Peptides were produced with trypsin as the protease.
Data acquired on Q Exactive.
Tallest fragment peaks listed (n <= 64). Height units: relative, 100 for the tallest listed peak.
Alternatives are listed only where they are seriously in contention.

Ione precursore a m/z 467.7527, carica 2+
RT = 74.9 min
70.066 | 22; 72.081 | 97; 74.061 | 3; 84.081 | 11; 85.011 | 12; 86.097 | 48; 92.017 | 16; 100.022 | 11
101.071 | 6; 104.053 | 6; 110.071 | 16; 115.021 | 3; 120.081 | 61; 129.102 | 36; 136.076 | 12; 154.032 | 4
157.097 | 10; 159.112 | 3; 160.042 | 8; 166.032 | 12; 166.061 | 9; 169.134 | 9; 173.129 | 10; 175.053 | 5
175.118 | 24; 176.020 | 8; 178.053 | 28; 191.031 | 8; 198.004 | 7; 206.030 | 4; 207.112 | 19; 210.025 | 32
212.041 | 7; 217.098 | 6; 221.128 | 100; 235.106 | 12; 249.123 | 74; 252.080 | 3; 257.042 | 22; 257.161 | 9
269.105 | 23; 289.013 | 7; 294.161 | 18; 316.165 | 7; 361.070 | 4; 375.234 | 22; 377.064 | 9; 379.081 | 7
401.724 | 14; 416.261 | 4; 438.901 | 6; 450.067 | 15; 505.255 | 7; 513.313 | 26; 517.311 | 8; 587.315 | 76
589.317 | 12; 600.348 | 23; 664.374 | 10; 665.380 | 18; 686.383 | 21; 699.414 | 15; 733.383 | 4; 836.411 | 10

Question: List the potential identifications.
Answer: {"TFVPDSLR": 0.98}

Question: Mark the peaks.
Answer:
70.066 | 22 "imm. P"; 72.081 | 97 "imm. V"; 74.061 | 3 "a1"; 84.081 | 11 "?"; 85.011 | 12 "?"; 86.097 | 48 "imm. L/I"; 92.017 | 16 "?"; 100.022 | 11 "?"
101.071 | 6 "?"; 104.053 | 6 "?"; 110.071 | 16 "?"; 115.021 | 3 "?"; 120.081 | 61 "imm. F"; 129.102 | 36 "?"; 136.076 | 12 "?"; 154.032 | 4 "?"
157.097 | 10 "?"; 159.112 | 3 "?"; 160.042 | 8 "?"; 166.032 | 12 "?"; 166.061 | 9 "?"; 169.134 | 9 "?"; 173.129 | 10 "?"; 175.053 | 5 "?"
175.118 | 24 "y1"; 176.020 | 8 "?"; 178.053 | 28 "?"; 191.031 | 8 "?"; 198.004 | 7 "?"; 206.030 | 4 "?"; 207.112 | 19 "?"; 210.025 | 32 "?"
212.041 | 7 "?"; 217.098 | 6 "?"; 221.128 | 100 "a2"; 235.106 | 12 "?"; 249.123 | 74 "b2"; 252.080 | 3 "?"; 257.042 | 22 "?"; 257.161 | 9 "?"
269.105 | 23 "?"; 289.013 | 7 "?"; 294.161 | 18 "y5^2+"; 316.165 | 7 "?"; 361.070 | 4 "?"; 375.234 | 22 "y3"; 377.064 | 9 "?"; 379.081 | 7 "?"
401.724 | 14 "?"; 416.261 | 4 "?"; 438.901 | 6 "?"; 450.067 | 15 "?"; 505.255 | 7 "?"; 513.313 | 26 "?"; 517.311 | 8 "?"; 587.315 | 76 "y5"
589.317 | 12 "?"; 600.348 | 23 "?"; 664.374 | 10 "?"; 665.380 | 18 "?"; 686.383 | 21 "y6"; 699.414 | 15 "?"; 733.383 | 4 "?"; 836.411 | 10 "?"